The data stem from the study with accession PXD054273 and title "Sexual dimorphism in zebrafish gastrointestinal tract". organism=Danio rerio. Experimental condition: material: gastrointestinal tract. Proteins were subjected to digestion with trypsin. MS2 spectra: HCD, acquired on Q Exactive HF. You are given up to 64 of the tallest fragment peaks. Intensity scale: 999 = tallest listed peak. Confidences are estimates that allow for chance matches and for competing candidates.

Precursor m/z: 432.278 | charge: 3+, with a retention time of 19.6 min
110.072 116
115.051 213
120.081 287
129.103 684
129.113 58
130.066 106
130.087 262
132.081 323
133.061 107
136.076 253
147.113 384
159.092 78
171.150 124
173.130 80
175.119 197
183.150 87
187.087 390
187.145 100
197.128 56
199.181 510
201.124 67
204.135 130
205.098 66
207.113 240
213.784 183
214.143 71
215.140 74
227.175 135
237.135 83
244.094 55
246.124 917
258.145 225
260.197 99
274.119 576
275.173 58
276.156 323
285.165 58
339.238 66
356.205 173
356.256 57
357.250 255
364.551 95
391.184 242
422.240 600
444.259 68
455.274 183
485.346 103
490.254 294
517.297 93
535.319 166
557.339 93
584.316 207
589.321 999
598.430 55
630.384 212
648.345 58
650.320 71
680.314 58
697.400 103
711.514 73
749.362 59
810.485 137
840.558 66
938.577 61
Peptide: RQAVELLKPIK
Reliability: 99%
Mods: none
Calculated monoisotopic mass: 1293.8133 Da
Share of listed intensity explained: 25%
Bonds covered: 9 of 10
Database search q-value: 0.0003
Protein match: Tetratricopeptide repeat protein 38 (ttc38, A3KPN8)
Location: 391-401
Species: Danio rerio
Specificity: one end was not made by the enzyme
Order not shown by the fragments: R1-Q2
Explained peaks:
129.103  y1-H2O
129.113  a1
130.087  y1-NH3
147.113  y1
260.197  y2
285.165  b2
339.238  y3-H2O
356.205  b3
356.256  y6^2
357.250  y3
455.274  b4
485.346  y4
584.316  b5
598.430  y5
697.400  b6
711.514  y6
810.485  b7
840.558  y7
938.577  b8